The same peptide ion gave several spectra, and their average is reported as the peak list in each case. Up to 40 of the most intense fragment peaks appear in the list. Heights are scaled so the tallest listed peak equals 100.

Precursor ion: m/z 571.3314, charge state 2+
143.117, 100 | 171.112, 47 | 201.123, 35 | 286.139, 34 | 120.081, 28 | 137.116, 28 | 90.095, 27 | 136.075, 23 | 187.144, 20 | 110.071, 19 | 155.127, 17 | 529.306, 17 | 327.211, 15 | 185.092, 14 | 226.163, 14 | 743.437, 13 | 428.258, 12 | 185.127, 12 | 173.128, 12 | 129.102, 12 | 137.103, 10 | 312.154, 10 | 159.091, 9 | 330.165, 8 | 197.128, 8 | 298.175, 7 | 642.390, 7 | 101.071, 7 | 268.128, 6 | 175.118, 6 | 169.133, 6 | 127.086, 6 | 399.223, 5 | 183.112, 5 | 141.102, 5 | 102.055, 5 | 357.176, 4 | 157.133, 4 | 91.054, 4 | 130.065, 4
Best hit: GLDITITTTAK(+8)
ID confidence: 0.99
Other contenders: none
Formula: C43[13C]6H88N10[15N]2O18 | Bonds covered: 9 of 10 | Source protein: Large ribosomal subunit protein uL5 (rplE, P62399) | Location: 151-161 | Organism: Escherichia coli | Stretches of unproven order: G1-L2
Annotated peaks: y1-H2O 137.116 | a2 143.117 | y1 155.127 | b2 171.112 | y2 226.163 | b3-H2O 268.128 | b3 286.139 | int. DIT-H2O 312.154 | y3 327.211 | int. DIT 330.165 | b4 399.223 | y4 428.258 | y5 529.306 | y6 642.390 | y7 743.437

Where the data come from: The sample material stems from Escherichia coli. Fragmented using HCD.